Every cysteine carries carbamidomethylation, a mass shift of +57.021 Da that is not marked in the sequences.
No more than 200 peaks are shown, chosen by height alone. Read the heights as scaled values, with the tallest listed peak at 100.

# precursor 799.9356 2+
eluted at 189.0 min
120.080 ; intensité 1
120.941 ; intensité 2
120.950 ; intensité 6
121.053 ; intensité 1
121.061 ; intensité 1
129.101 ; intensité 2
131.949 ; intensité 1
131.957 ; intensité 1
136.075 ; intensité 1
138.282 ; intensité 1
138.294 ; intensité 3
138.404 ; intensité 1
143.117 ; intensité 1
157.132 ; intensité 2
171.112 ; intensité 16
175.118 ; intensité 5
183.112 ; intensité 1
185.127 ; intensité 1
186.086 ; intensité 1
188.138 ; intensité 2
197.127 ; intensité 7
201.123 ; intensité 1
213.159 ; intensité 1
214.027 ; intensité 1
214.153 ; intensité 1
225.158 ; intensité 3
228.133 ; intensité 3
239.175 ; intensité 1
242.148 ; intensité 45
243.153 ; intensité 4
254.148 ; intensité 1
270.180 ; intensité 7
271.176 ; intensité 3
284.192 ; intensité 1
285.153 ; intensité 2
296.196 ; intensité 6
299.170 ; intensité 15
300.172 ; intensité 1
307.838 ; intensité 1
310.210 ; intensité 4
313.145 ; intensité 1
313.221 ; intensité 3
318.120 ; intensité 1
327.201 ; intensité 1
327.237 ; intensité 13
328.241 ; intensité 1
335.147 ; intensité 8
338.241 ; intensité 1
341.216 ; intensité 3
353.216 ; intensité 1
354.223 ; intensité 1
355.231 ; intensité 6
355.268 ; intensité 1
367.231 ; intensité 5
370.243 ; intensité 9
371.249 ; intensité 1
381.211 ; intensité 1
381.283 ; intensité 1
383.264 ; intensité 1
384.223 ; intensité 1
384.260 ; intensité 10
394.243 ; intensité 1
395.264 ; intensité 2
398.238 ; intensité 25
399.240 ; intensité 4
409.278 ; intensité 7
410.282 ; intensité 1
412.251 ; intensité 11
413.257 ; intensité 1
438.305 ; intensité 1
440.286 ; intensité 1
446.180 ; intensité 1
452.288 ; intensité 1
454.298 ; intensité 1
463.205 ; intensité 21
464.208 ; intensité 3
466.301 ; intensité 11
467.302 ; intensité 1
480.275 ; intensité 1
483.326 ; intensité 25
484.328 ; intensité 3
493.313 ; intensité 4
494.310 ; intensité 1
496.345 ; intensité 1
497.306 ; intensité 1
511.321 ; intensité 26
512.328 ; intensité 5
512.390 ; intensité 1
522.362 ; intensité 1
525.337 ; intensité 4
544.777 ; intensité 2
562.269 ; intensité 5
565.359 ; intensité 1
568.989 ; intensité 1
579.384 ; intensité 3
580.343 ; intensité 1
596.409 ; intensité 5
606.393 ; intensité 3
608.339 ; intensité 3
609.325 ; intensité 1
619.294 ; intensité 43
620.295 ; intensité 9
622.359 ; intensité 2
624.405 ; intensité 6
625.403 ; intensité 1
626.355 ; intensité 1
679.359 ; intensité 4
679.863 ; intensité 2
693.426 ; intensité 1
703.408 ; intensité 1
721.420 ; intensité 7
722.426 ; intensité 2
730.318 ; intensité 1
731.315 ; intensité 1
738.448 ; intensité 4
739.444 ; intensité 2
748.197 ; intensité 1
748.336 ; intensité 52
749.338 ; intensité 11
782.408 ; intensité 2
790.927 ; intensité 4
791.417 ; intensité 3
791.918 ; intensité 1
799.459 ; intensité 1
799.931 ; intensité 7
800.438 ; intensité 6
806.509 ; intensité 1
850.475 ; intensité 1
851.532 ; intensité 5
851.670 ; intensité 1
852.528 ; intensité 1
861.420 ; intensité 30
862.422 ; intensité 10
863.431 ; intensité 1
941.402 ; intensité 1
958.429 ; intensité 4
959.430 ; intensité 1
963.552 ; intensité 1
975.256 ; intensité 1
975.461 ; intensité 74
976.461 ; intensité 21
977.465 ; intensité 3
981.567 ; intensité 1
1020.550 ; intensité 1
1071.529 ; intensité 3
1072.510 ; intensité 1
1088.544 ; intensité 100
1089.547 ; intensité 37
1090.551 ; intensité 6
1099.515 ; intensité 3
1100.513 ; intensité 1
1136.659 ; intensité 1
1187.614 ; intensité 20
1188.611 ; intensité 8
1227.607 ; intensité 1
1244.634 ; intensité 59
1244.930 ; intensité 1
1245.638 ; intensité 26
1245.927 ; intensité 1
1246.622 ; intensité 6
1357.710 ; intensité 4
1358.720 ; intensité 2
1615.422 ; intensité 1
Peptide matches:
#1 LGALGVLNLEGVQCR 99%
Error: -2.7 ppm
Share of listed intensity explained: 82%
Cleavages seen: 13 of 14
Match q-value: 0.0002
Neutral mass: 1597.857 Da
Order taken from the database: L1-G2
Peaks accounted for: 175.118 = y1 | 335.147 = y2 | 463.205 = y3 | 562.269 = y4 | 619.294 = y5 | 748.336 = y6 | 861.420 = y7 | 975.461 = y8 | 1088.544 = y9 | 544.777 = y9++ | 1187.614 = y10 | 1244.634 = y11 | 1357.710 = y12 | 679.359 = y12++ | 171.112 = b2 | 242.148 = b3 | 355.231 = b4 | 412.251 = b5 | 511.321 = b6 | 624.405 = b7 | 738.448 = b8 | 851.532 = b9 | 1136.659 = b12 | 318.120 = y2-NH3 | 446.180 = y3-NH3 | 731.315 = y6-NH3 | 958.429 = y8-NH3 | 1227.607 = y11-NH3 | 394.243 = b5-H2O | 493.313 = b6-H2O | 606.393 = b7-H2O | 721.420 = b8-NH3 | 963.552 = b10-NH3 | 143.117 = a2 | 214.153 = a3 | 327.237 = a4 | 384.260 = a5 | 483.326 = a6 | 596.409 = a7 | 790.927 = precursor-H2O++ | 791.417 = precursor-NH3++ | 799.931 = precursor++ | 157.132 = AL-CO internal | 185.127 = AL internal | 213.159 = VL internal | 228.133 = LN internal | 270.180 = LGV internal | 285.153 = GVQ internal | 299.170 = GALG internal | 327.201 = VLN internal | 341.216 = LNL internal | 383.264 = LGVL internal | 384.223 = GVLN internal | 440.286 = VLNL internal | 243.153 = b3 isotope | 300.172 = GALG internal isotope | 328.241 = a4 isotope | 413.257 = b5 isotope | 464.208 = y3 isotope | 484.328 = a6 isotope | 512.328 = b6 isotope | 620.295 = y5 isotope | 625.403 = b7 isotope | 679.863 = y12++ isotope | 722.426 = b8-NH3 isotope | 749.338 = y6 isotope | 791.918 = precursor-NH3++ isotope | 800.438 = precursor++ isotope | 862.422 = y7 isotope | 863.431 = y7 2nd isotope | 959.430 = y8-NH3 isotope | 976.461 = y8 isotope | 977.465 = y8 2nd isotope | 1089.547 = y9 isotope | 1090.551 = y9 2nd isotope | 1188.611 = y10 isotope | 1245.638 = y11 isotope | 1358.720 = y12 isotope

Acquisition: enzyme=trypsin. For these measurements the instrument was Q Exactive and fragmentation was done by HCD.